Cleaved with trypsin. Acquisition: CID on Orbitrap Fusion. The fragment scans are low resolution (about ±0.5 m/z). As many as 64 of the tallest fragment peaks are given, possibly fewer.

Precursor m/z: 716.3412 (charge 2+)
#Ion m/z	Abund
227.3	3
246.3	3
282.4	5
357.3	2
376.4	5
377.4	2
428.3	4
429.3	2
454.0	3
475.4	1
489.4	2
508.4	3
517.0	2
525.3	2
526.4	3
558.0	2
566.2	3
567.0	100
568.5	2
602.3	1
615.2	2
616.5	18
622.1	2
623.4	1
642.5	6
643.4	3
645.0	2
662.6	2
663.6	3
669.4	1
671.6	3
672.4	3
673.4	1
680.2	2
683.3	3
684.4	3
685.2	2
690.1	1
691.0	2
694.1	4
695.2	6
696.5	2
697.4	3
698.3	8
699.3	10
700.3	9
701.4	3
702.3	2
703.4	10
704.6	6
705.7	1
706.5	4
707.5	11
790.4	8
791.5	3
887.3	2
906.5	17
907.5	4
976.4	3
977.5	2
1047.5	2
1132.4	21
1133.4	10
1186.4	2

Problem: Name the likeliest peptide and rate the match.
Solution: LSVPEPDADFDAR
Certainty: 0.99

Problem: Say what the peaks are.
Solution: 246.3 -> y(2) | 1132.4 -> y(10) | 567.0 -> y(10) 2+ | 616.5 -> y(11) 2+ | 526.4 -> b(5) | 906.5 -> y(8) or b(9)-H2O | 707.5 -> prec-H2O 2+ | 1133.4 -> y(10) M+1

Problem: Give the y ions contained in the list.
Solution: y2, y10 and y11.

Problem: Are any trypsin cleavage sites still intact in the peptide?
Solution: No site was missed.

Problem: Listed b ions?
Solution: b5.